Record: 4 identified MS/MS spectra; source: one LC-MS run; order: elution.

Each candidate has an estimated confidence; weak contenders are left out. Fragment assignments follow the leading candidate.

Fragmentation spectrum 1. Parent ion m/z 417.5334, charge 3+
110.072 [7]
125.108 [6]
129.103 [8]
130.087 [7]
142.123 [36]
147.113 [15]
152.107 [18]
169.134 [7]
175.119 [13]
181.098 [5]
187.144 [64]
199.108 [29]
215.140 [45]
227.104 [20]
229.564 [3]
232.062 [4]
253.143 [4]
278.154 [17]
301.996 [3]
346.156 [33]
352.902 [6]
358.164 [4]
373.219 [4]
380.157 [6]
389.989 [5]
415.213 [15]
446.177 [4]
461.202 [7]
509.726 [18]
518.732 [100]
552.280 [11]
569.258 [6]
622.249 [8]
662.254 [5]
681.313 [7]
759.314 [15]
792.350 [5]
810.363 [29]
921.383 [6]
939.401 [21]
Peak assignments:
| m/z | ion |
|---|---|
| 110.072 | imm. H |
| 129.103 | y(1)-H2O |
| 130.087 | y(1)-NH3 |
| 147.113 | y(1) |
| 181.098 | int(TP-H2O) |
| 187.144 | a(2) |
| 199.108 | int(TP) |
| 215.140 | b(2) |
| 227.104 | int(PE) |
| 278.154 | y(2) |
| 346.156 | y(8)+++ |
| 415.213 | y(3) |
| 461.202 | y(7)-H2O++ |
| 509.726 | y(8)-H2O++ |
| 518.732 | y(8)++ |
| 552.280 | y(4) |
| 569.258 | y(9)++ |
| 622.249 | int(PEEEH) |
| 681.313 | y(5) |
| 759.314 | int(PEEEHH) |
| 792.350 | y(6)-H2O |
| 810.363 | y(6) |
| 921.383 | y(7)-H2O |
| 939.401 | y(7) |
Best hit: LTPEEEHHMK
Posterior probability: 99%
Error: +1.8 ppm | Share of listed intensity explained: 80% | Backbone bonds with an ion: 9 of 9 | Precursor neutral mass: 1249.578 Da | Residues whose order the peaks leave open: none

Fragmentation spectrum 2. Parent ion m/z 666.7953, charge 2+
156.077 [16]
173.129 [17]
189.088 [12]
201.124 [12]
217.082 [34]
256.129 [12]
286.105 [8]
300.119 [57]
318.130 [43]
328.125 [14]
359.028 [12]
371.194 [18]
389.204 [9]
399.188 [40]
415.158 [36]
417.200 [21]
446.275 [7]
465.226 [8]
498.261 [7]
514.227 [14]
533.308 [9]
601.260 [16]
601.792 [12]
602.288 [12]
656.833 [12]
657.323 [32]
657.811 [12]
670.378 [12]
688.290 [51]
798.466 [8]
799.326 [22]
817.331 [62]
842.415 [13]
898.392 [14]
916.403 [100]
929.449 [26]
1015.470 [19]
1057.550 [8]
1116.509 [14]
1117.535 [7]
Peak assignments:
| m/z | ion |
|---|---|
| 156.077 | y(1) |
| 173.129 | int(TV-CO) |
| 189.088 | a(2) |
| 201.124 | int(TV) |
| 217.082 | b(2) |
| 300.119 | b(3)-H2O |
| 318.130 | b(3) |
| 328.125 | y(3) |
| 389.204 | a(4) |
| 399.188 | b(4)-H2O |
| 415.158 | y(4) |
| 417.200 | b(4) |
| 498.261 | b(5)-H2O |
| 514.227 | y(5) |
| 601.260 | y(6) |
| 688.290 | y(7) |
| 799.326 | y(8)-H2O |
| 817.331 | y(8) |
| 898.392 | y(9)-H2O |
| 916.403 | y(9) |
| 1015.470 | y(10) |
| 1116.509 | y(11) |
Best hit: TDTVVESSVSGDH
Posterior probability: 90%
Error: -6.0 ppm | Share of listed intensity explained: 73% | Backbone bonds with an ion: 10 of 12 | Precursor neutral mass: 1331.576 Da | Residues whose order the peaks leave open: T1-D2, G11-D12

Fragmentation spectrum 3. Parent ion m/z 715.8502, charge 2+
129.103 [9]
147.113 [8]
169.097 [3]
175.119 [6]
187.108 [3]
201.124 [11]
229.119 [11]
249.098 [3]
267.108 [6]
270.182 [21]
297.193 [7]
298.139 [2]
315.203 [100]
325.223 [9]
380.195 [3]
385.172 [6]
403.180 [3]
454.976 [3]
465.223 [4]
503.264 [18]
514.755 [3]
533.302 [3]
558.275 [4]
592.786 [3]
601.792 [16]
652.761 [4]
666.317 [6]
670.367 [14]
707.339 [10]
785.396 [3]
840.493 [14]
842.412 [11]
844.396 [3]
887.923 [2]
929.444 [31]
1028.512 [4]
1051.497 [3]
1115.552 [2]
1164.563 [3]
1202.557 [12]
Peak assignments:
| m/z | ion |
|---|---|
| 169.097 | int(SV-H2O) |
| 175.119 | y(1) |
| 187.108 | int(SV) |
| 201.124 | a(2) |
| 229.119 | b(2) |
| 298.139 | b(3)-H2O |
| 385.172 | b(4)-H2O |
| 403.180 | b(4) |
| 465.223 | y(9)++ |
| 514.755 | y(10)++ |
| 533.302 | y(5) |
| 558.275 | y(11)++ |
| 592.786 | y(12)-H2O++ |
| 601.792 | y(12)++ |
| 666.317 | y(13)++ |
| 670.367 | y(6) |
| 707.339 | precursor-NH3++ |
| 785.396 | y(7) |
| 842.412 | y(8) |
| 929.444 | y(9) |
| 1028.512 | y(10) |
| 1115.552 | y(11) |
| 1202.557 | y(12) |
Best hit: VESSVSGDHSGTLR
Posterior probability: 99%
Error: +4.3 ppm | Share of listed intensity explained: 44% | Backbone bonds with an ion: 10 of 13 | Precursor neutral mass: 1429.686 Da | Residues whose order the peaks leave open: S10-L13

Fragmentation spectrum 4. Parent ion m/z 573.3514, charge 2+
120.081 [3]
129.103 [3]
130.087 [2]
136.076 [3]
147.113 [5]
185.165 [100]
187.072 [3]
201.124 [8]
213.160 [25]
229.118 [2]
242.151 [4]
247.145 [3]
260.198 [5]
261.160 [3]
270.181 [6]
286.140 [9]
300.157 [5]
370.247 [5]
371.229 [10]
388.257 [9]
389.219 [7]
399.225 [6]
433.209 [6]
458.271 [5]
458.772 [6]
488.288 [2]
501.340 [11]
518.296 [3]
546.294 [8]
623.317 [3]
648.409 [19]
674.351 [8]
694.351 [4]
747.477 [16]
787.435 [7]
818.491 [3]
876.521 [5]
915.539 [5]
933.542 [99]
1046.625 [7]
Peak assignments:
| m/z | ion |
|---|---|
| 120.081 | imm. F |
| 129.103 | y(1)-H2O |
| 130.087 | y(1)-NH3 |
| 147.113 | y(1) |
| 185.165 | a(2) |
| 187.072 | int(GE) |
| 201.124 | int(EV-CO) |
| 213.160 | b(2) |
| 229.118 | int(EV) |
| 242.151 | int(LQ) |
| 247.145 | int(VF) |
| 260.198 | y(2) |
| 261.160 | int(FL) |
| 270.181 | b(3) |
| 286.140 | int(GEV) |
| 300.157 | int(IGE) |
| 370.247 | y(3)-H2O |
| 371.229 | y(3)-NH3 |
| 388.257 | y(3) |
| 389.219 | int(FLQ) |
| 399.225 | b(4) |
| 433.209 | int(GEVF) |
| 458.271 | y(8)-H2O++ |
| 458.772 | y(8)-H2O++ 13C |
| 488.288 | int(VFLQ) |
| 501.340 | y(4) |
| 648.409 | y(5) |
| 747.477 | y(6) |
| 876.521 | y(7) |
| 915.539 | y(8)-H2O |
| 933.542 | y(8) |
| 1046.625 | y(9) |
Best hit: VIGEVFLQIK
Posterior probability: 99%
Error: +2.3 ppm | Share of listed intensity explained: 91% | Backbone bonds with an ion: 9 of 9 | Precursor neutral mass: 1144.688 Da | Residues whose order the peaks leave open: none

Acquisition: Sample species: Homo sapiens. The fragmentation method was HCD.